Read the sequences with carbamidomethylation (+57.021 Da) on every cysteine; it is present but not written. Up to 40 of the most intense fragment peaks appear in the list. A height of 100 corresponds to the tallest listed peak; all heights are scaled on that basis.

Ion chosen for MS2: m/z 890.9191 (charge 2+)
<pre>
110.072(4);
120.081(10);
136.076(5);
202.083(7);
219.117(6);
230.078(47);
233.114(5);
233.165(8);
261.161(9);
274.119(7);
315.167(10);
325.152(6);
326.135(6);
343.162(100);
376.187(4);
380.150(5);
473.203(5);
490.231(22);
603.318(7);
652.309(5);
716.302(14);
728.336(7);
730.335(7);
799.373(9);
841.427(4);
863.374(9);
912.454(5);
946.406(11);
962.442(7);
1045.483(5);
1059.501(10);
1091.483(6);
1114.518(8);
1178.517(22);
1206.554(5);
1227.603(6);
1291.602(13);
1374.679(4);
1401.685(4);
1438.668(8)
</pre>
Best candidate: NDLFLSEVFHQAM[Oxidation]VD [0.99]
PTMs: oxidation on M13 | Molecular formula: C79H117N19O26S | Theoretical neutral mass: 1779.8138 Da | Precursor mass error: +5.5 ppm | Explained intensity: 84% | Bond coverage: 10 of 14 | Neutral mass: 1779.824 Da
Ions assigned: 110.072 (imm(H)); 120.081 (imm(F)); 202.083 (a2); 230.078 (b2); 233.114 (y2); 233.165 (internal LF-CO); 261.161 (internal LF); 315.167 (a3); 325.152 (b3-H2O); 326.135 (b3-NH3); 343.162 (b3); 376.187 (internal DLF); 380.150 (y3); 473.203 (b4-NH3); 490.231 (b4); 603.318 (b5); 652.309 (y6-CH4SO); 716.302 (y6); 799.373 (y7-CH4SO); 863.374 (y7); 962.442 (y8); 1091.483 (y9); 1114.518 (y10-CH4SO); 1178.517 (y10); 1227.603 (y11-CH4SO); 1291.602 (y11); 1374.679 (y12-CH4SO); 1401.685 (b12); 1438.668 (y12)

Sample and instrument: Taxon: Homo sapiens. Fragmentation technique: HCD.